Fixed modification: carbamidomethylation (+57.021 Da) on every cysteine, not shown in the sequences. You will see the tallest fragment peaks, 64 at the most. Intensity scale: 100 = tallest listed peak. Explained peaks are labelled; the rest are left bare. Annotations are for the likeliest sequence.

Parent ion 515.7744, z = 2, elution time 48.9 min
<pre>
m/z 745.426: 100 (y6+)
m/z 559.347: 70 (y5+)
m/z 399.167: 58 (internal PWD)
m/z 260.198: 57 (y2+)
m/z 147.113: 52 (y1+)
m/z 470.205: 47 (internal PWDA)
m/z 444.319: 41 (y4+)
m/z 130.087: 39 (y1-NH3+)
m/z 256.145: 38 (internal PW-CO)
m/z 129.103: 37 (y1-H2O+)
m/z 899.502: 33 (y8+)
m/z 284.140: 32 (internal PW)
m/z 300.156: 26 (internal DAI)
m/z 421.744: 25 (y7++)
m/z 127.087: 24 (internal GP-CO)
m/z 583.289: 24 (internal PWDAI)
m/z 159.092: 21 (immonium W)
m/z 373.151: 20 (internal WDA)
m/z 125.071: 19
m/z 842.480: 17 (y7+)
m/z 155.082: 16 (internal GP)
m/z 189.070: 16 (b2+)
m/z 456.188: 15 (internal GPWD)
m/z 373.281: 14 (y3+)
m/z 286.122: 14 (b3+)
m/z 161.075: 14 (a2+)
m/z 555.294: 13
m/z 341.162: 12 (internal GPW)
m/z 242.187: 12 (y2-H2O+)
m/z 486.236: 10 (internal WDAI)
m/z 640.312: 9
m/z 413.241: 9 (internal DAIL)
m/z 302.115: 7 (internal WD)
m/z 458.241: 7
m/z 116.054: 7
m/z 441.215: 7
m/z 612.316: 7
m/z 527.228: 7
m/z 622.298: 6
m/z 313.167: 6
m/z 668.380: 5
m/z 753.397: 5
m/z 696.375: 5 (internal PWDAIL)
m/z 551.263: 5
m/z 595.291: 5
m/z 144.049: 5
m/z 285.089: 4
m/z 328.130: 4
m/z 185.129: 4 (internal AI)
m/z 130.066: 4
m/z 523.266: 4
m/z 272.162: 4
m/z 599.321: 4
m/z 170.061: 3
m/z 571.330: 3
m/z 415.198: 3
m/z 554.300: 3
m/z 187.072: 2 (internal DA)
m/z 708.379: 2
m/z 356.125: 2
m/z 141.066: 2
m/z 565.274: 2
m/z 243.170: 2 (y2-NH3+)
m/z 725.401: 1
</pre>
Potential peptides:
1) MGPWDAILK - almost certain
Monoisotopic mass: 1029.5317 Da | Error: +2.4 ppm | Explained intensity: 85% | Bonds covered: 8 of 8

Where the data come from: The material is from Homo sapiens. Fragmentation technique: HCD.